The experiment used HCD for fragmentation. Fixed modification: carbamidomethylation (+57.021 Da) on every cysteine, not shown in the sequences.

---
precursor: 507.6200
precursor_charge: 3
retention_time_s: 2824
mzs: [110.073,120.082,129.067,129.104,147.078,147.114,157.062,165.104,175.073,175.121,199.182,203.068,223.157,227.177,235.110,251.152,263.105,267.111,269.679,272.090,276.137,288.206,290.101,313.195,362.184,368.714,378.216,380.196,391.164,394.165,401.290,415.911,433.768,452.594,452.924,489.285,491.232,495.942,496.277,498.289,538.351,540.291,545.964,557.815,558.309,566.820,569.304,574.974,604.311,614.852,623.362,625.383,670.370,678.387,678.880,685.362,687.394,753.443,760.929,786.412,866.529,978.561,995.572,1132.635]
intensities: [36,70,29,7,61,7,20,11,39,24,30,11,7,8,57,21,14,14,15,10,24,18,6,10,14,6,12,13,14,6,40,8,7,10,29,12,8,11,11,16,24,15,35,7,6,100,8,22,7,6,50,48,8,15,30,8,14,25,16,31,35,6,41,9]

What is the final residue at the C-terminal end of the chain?
R, that is, arginine.

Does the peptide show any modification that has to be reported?
Nope.

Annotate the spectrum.
H immonium = 110.073, F immonium = 120.082, y1 = 175.121, internal LL-28 = 199.182, internal LH-28 = 223.157, internal LL = 227.177, internal LH = 251.152, internal HE = 267.111, y4(2+) = 269.679, b2 = 276.137, y2 = 288.206, y5(2+) = 313.195, internal LHE-18 = 362.184, y6-17(2+) = 368.714, y9(3+) = 378.216, internal LHE = 380.196, y3 = 401.290, y10(3+) = 415.911, y7(2+) = 433.768, y8-18(2+) = 489.285, y8(2+) = 498.289, y4 = 538.351, y9-18(2+) = 557.815, y9-17(2+) = 558.309, y9(2+) = 566.820, y10-17(2+) = 614.852, y10(2+) = 623.362, y5 = 625.383, y11-18(2+) = 678.387, y11-17(2+) = 678.880, y11(2+) = 687.394, y6 = 753.443, precursor(2+) = 760.929, y7 = 866.529, y8 = 995.572, y9 = 1132.635

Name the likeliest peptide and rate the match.
  FQLHELQSHLLR (0.99)